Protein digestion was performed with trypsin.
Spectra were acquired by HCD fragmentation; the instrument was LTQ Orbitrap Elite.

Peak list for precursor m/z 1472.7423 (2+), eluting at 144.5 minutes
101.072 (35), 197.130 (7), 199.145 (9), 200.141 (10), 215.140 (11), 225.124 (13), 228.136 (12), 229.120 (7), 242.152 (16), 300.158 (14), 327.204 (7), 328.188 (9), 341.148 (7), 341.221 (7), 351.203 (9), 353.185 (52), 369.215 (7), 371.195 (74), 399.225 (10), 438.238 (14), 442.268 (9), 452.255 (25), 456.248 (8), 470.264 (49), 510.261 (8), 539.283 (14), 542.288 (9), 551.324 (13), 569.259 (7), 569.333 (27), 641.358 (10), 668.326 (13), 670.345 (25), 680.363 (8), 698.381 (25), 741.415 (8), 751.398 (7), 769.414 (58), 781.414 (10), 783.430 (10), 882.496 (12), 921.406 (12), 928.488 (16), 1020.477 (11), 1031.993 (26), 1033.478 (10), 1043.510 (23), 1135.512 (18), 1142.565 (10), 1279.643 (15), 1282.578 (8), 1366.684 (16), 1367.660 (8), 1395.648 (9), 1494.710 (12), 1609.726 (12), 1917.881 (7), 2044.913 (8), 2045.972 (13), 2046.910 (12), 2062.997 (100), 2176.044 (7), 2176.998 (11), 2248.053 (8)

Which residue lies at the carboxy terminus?
Lysine (K)

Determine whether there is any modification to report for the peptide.
No, none to report.

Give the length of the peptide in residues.
The peptide has 26 residues.

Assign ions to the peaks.
351.203,y3
438.238,y4
539.283,y5
668.326,y6
781.414,y7
928.488,y8
1043.510,y9
1142.565,y10
1279.643,y11
1366.684,y12
1494.710,y13
1609.726,y14
2062.997,y18
1031.993,y18^2
2176.044,y19
371.195,b3
470.264,b4
569.333,b5
698.381,b6
769.414,b7
882.496,b8
2045.972,y18-17
225.124,b2-18
353.185,b3-18
452.255,b4-18
551.324,b5-18
680.363,b6-18
751.398,b7-18
215.140,a2
442.268,a4
741.415,a7
199.145,int(VV)
200.141,int(QV-28)
228.136,int(QV)
229.120,int(VE)
242.152,int(LQ)
300.158,int(VEA)
327.204,int(QVV)
328.188,int(VVE)
341.148,int(PNE)
341.221,int(LQV)
399.225,int(VVEA)
456.248,int(QVVE)
569.259,int(PNELD)
101.072,Q immonium

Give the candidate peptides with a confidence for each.
#1 ELQVVEAIPNELDQSHVDFLETSGFK (99%)

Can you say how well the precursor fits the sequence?
Referenced to the computed m/z of 1472.7324, the error is +6.7 ppm.

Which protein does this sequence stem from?
Mam33p (MAM33, A0A1D8PRG4), residues 66 to 91.

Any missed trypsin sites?
No, none.

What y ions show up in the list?
y3, y4, y5, y6, y7, y8, y9, y10, y11, y12, y13, y14, y18 and y19.